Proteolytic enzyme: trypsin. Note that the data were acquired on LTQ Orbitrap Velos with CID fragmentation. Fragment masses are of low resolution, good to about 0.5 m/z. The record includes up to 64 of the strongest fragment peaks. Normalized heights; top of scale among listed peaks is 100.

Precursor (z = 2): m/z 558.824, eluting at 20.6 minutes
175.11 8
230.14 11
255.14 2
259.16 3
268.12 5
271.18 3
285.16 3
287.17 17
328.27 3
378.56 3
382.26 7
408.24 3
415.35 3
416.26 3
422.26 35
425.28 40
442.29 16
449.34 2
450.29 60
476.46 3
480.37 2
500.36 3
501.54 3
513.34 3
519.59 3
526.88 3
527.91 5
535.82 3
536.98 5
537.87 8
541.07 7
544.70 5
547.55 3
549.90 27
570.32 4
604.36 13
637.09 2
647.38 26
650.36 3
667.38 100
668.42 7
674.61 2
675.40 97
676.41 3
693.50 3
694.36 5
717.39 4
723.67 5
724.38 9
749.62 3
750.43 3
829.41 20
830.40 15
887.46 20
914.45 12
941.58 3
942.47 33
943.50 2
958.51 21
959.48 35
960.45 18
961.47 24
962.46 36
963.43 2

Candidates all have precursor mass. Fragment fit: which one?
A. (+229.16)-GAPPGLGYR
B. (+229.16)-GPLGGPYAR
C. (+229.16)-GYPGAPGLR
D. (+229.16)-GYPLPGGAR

Answer: C
The b and y ion matches total 6 for A, 5 for B, 14 for C and 9 for D.

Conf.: firm
Peak annotations:
mz,ion
175.11,y_1
442.29,y_4
513.34,y_5
570.32,y_6
667.38,y_7
830.40,y_8
287.17,b_1
450.29,b_2
604.36,b_4
675.40,b_5
829.41,b_7
942.47,b_8
271.18,y_2-NH3
328.27,y_3-NH3
425.28,y_4-NH3
650.36,y_7-NH3
259.16,a_1
422.26,a_2
647.38,a_5
549.90,prec-H2O++
668.42,y_7 isotope
676.41,b_5 isotope
943.50,b_8 isotope